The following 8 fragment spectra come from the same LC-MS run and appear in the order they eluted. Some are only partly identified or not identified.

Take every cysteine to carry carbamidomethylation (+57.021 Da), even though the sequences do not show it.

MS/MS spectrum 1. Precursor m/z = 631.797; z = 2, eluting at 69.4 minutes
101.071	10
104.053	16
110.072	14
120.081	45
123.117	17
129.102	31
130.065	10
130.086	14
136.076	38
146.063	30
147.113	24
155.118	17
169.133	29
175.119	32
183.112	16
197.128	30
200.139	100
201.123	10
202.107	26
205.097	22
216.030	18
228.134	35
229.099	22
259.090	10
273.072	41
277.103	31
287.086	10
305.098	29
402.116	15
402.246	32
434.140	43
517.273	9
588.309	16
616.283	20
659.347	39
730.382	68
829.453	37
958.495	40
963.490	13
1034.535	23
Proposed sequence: [Delta:H(2)C(2)]-MM[Oxidation]EVAAADVQR (0.65); or [Delta:H(2)C(2)]-M[Oxidation]MEVAAADVQR (0.20)
Identified fragments for the leading candidate:
imm(Q) 101.071
imm(M) 104.053
y1 175.119
a2 277.103
b2-H2O 287.086
b2 305.098
y3 402.246
b3 434.140
y4 517.273
y5 588.309
y6 659.347
y7 730.382
y8 829.453
y9 958.495

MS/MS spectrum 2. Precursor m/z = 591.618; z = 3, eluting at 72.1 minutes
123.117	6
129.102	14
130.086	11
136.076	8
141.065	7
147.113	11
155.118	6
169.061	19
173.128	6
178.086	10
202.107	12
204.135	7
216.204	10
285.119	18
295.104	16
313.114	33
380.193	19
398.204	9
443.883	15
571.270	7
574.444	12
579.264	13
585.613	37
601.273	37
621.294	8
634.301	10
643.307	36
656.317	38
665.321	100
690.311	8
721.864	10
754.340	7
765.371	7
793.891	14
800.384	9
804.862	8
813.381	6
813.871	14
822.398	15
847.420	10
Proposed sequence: EGGSIPVTLTFQEATGK, carrying a calcium ion in place of two protons (+37.947 Da) at an undetermined site (0.40)
Identified fragments:
y1-H2O 129.102
y1-NH3 130.086
y1 147.113
b2-H2O 169.061
y2 204.135
b4-H2O 313.114
parent-H2O+++ 585.613
y12-H2O++ 656.317
y12++ 665.321
y13++ 721.864
y15++ 793.891
y16++ 822.398

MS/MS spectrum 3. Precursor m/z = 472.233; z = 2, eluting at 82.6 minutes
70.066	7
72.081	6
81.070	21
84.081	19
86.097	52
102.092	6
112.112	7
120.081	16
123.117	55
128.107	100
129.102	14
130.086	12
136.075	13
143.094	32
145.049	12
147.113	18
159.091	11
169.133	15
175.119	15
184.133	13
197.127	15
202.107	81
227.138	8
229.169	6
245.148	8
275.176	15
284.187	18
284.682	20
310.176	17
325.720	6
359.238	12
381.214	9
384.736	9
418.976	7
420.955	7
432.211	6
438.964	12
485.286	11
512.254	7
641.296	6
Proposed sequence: [Acetyl]-LFEMAYK (0.75)
Identified fragments:
imm(K-NH3) 84.081
imm(L/I) 86.097
imm(F) 120.081
a1 128.107
y1-H2O 129.102
y1-NH3 130.086
imm(Y) 136.075
y1 147.113
a2 275.176
y2 310.176
y3 381.214
b3 432.211
y4 512.254
y5 641.296

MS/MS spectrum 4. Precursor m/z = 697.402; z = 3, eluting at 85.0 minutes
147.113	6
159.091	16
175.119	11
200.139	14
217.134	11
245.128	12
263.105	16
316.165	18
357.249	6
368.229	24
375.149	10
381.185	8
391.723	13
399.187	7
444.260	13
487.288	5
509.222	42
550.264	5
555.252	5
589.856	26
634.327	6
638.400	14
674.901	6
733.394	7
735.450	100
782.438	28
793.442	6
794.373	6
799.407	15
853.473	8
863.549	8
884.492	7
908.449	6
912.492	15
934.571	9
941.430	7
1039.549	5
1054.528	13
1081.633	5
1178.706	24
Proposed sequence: AGVH[Oxidation]TFLGIPFAKPPVGPLR (0.70)
Identified fragments:
y1 175.119
a3 200.139
int(PF-CO) 217.134
int(PF) 245.128
int(PFA) 316.165
y7++ 368.229
b4 381.185
int(PFAK) 444.260
y11++ 589.856
y6 638.400
y13++ 674.901
y7 735.450
b8 799.407
b17++ 853.473
y8 863.549
a9 884.492
b9 912.492
y9 934.571
y10 1081.633
y11 1178.706

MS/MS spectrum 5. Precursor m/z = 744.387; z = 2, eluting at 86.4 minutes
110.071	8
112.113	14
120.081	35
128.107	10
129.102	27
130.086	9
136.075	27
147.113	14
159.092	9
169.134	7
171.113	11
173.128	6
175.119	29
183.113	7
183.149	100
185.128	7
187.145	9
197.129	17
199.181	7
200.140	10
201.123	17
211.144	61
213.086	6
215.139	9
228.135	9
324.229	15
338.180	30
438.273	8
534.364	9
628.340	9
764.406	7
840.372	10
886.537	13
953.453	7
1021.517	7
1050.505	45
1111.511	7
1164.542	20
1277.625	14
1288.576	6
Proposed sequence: [Delta:H(2)C(2)]-AILNPLCQVDYR (0.80)
Identified fragments:
imm(Y) 136.075
y1 175.119
a2 183.149
int(LN-CO) 200.140
b2 211.144
int(LN) 228.135
b3 324.229
y2 338.180
b4 438.273
y6 840.372
y7 953.453
y8 1050.505
y9 1164.542
y10 1277.625

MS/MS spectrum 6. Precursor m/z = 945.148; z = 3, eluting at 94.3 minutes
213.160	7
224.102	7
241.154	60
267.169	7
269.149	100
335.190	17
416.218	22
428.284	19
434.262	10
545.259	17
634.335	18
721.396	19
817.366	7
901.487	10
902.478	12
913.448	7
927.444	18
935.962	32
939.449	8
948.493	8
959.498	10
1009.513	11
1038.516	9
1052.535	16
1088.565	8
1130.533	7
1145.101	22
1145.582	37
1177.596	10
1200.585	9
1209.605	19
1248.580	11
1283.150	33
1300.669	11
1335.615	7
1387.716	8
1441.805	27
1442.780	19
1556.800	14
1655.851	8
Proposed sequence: [Delta:H(2)C(2)]-IEFEGQSVDFVDPNKQNLIAEVSTK (0.40)
Identified fragments:
a2 241.154
b2 269.149
y3 335.190
b3 416.218
y4 434.262
b4 545.259
y6 634.335
y13++ 721.396
b7 817.366
y17++ 959.498
y19++ 1052.535
y21++ 1145.101
b21++ 1200.585
y22++ 1209.605
y23++ 1283.150
y13 1441.805
y14 1556.800

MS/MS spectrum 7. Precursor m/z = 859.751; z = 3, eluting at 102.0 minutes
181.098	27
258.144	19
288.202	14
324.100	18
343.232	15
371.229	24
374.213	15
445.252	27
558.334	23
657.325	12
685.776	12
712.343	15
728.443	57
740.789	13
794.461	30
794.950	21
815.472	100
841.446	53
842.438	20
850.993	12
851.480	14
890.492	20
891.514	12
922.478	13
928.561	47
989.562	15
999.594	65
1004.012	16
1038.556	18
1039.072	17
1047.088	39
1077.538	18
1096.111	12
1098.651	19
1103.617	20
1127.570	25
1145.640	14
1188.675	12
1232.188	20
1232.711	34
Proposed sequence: YCTFNDDIQGTAAVALSGLLAAQR, carrying a sodium ion in place of a proton (+21.982 Da) at an undetermined site (0.40)
Identified fragments:
int(LSG) 258.144
b2 324.100
int(VALS) 371.229
y3 374.213
y4 445.252
y5 558.334
y7 728.443
y8 815.472
y9 928.561
y10 999.594
y11 1098.651
y22++ 1127.570

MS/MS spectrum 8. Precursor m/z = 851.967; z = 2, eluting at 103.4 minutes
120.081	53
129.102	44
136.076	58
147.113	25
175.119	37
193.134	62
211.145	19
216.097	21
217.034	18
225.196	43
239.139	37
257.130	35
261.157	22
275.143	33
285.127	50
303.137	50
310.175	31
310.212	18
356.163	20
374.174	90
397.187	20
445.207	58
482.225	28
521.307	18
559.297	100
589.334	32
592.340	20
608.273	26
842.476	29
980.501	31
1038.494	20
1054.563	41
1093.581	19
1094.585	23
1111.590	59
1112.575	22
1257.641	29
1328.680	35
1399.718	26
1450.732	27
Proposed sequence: [Delta:H(2)C(2)]-LLGPNAGPDGLIPWTR (0.90)
Identified fragments:
y1 175.119
a2 225.196
b3 310.212
b5 521.307
y4 559.297
b6 592.340
y7 842.476
y9 1054.563
y10-H2O 1093.581
y10-H2O isotope 1094.585
y10 1111.590
y14 1450.732

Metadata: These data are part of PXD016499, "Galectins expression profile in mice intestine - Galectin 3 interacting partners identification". The sample derives from Mus musculus. Jejunum enterocyte lysates (Triton X-100/NP40); lactose-agarose pull-down with on-bead trypsin/LysC digestion, or Gal3-His Ni-NTA pull-down, SDS-PAGE band, in-gel digestion, StageTip desalting; nanoLC-MS/MS on Q Exactive HF-X or Orbitrap Fusion. Sample details: strain: C57BL/6; material: jejunum enterocytes. The sample was digested using trypsin. Which fragmentation method? HCD.